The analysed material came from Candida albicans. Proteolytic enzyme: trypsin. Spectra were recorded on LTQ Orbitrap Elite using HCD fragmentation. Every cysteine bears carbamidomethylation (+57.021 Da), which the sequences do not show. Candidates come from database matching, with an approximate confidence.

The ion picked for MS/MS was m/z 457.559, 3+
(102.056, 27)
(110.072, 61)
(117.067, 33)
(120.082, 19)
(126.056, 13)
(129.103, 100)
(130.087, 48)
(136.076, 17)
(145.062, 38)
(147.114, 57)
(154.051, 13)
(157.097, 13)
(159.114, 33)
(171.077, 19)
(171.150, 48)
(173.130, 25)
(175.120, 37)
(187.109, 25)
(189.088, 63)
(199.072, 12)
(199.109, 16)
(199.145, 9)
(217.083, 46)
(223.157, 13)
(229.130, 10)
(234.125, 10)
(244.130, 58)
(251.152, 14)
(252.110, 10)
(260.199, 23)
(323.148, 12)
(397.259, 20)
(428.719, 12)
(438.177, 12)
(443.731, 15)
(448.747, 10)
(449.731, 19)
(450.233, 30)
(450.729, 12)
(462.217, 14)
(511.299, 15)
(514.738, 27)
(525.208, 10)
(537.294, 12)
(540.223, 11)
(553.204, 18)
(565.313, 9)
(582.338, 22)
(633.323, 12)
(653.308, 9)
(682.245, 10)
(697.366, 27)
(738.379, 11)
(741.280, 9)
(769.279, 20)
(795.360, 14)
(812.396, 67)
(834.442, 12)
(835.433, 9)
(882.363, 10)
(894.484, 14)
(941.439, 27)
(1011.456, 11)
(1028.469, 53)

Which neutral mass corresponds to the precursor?
First m/z − 1.00728, then × 3: 1369.655 Da.

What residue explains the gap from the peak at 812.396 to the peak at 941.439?
Delta = 129.043; match: glutamate (E) (residue mass 129.043).

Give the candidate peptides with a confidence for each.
{"SGVVSEDDANHIK": "99%"}

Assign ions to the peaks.
129.103,y1-H2O
812.396,y7
189.088,int SE-CO
110.072,immonium H
244.130,b3
147.114,y1
1028.469,y9
171.150,int VV-CO
130.087,y1-NH3
217.083,int SE
145.062,b2
117.067,a2
159.114,int VS-CO
514.738,y9^2+
941.439,y8
102.056,immonium E
697.366,y6
187.109,int VS
260.199,y2
582.338,y5
397.259,y3
511.299,y4
251.152,int HI
462.217,y8-H2O^2+
795.360,y7-NH3
223.157,int HI-CO
157.097,int GV
323.148,int ANH
438.177,int DANH
199.072,int SE-H2O
252.110,int NH
199.145,int VV
565.313,y5-NH3